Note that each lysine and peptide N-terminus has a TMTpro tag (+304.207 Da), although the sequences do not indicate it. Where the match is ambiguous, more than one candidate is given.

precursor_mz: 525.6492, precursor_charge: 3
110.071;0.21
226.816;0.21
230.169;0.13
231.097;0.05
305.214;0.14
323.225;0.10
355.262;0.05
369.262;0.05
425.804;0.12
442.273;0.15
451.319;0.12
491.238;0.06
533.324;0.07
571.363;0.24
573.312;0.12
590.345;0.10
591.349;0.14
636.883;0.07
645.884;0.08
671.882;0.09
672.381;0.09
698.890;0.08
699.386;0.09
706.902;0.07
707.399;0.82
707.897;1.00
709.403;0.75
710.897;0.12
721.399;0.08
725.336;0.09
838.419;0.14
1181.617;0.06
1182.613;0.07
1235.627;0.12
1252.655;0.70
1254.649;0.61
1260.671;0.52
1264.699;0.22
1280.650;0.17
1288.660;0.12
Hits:
  KLFSGMQR (0.90)
Formula: C58[13C]14H121N15[15N]4O17S
Precursor error: -0.1 ppm
Bonds covered: 5 of 7
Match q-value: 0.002
Observed mass: 1573.926 Da
Residues the ladder does not order: F3-S4, Q7-R8
Peaks accounted for: 571.363 -> b5²⁺, 838.419 -> y7, 305.214 -> cleaved tag, 425.804 -> b2²⁺, 725.336 -> y6, 636.883 -> b6²⁺, 491.238 -> y4, 369.262 -> b1²⁺

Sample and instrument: enzyme=trypsin. The data come from Orbitrap Fusion Lumos.